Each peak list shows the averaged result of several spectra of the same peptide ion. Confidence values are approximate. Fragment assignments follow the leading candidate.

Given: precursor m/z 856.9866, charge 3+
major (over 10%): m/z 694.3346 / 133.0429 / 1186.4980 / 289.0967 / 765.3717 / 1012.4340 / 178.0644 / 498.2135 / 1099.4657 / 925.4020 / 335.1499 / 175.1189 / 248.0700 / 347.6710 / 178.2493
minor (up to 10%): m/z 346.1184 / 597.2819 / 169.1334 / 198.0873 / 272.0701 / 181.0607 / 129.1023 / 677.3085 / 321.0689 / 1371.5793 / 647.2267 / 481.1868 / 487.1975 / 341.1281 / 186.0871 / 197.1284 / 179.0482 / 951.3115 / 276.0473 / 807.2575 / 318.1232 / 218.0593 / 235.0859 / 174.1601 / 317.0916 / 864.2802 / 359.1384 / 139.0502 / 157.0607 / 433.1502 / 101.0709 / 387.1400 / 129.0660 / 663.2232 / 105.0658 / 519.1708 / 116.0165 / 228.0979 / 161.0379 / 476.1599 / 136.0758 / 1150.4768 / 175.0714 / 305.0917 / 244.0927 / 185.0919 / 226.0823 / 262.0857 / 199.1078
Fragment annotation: 101.0709 -> imm Q, 133.0429 -> a1, 136.0758 -> imm Y, 157.0607 -> int(SS-H2O), 169.1334 -> int(PV-CO), 175.0714 -> int(SS), 175.1189 -> y1, 186.0871 -> int(GQ), 197.1284 -> int(PV), 199.1078 -> int(PT), 218.0593 -> int(C(cam)G), 248.0700 -> int(SC(cam)), 262.0857 -> int(TC(cam)), 272.0701 -> b2-NH3, 289.0967 -> b2, 305.0917 -> int(C(cam)GS), 318.1232 -> y2-NH3, 321.0689 -> int(C(cam)C(cam)), 335.1499 -> y2, 341.1281 -> int(PTC(cam)-H2O), 346.1184 -> int(C(cam)GQ), 347.6710 -> y5++, 359.1384 -> int(PTC(cam)), 433.1502 -> int(SC(cam)GQ), 481.1868 -> y3-NH3, 487.1975 -> b4, 498.2135 -> y3, 519.1708 -> int(PTC(cam)C(cam)), 597.2819 -> y4, 647.2267 -> b5, 663.2232 -> int(PTC(cam)C(cam)GS), 677.3085 -> y5-NH3, 694.3346 -> y5, 765.3717 -> y6, 807.2575 -> b6, 864.2802 -> b7, 925.4020 -> y7, 951.3115 -> b8, 1012.4340 -> y8, 1099.4657 -> y9, 1186.4980 -> y10, 1371.5793 -> y12
Call: C(cam)QPTC(cam)C(cam)GSSC(cam)GQSSSC(cam)APVYC(cam)R
Est. probability: 0.99
PTMs: carbamidomethylation on C1, carbamidomethylation on C5, carbamidomethylation on C6, carbamidomethylation on C10, carbamidomethylation on C16 and carbamidomethylation on C21
Calculated mass: 2567.9379 Da
Bond coverage: 17 of 21
From protein: Keratin-associated protein 9-3 (KRTAP9-3, Q9BYQ3)
Position in protein: 81-102
Organism: Homo sapiens

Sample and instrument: Species sampled: Homo sapiens. Note that fragmentation was by HCD.